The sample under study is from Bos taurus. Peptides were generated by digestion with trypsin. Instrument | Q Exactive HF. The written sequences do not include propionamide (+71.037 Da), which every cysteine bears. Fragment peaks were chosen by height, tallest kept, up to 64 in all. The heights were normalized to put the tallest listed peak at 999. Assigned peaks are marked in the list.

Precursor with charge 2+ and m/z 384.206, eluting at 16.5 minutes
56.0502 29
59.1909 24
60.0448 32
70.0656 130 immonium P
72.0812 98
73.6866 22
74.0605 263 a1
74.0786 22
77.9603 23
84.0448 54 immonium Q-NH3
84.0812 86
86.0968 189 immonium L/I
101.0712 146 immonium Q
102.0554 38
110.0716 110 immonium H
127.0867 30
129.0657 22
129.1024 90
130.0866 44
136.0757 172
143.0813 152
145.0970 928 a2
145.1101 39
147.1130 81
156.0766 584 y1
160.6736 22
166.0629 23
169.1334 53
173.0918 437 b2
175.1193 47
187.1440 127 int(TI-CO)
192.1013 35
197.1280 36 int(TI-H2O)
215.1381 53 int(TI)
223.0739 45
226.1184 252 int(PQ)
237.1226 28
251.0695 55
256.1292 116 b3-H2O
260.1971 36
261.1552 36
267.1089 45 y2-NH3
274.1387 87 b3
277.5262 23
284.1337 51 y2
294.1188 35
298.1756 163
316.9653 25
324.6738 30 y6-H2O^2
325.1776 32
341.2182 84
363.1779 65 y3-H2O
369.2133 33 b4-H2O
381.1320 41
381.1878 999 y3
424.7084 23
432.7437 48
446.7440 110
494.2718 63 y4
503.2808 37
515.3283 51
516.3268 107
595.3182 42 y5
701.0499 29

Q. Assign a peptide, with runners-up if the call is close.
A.
1) TATIPQH: 98%

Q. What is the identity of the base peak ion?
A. At m/z 381.1878: y3, corresponding to the last 3 residues (PQH), charge 1+.

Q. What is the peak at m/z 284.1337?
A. Peak at m/z 284.1337, assigned y2: the last 2 residues (QH), charge 1+.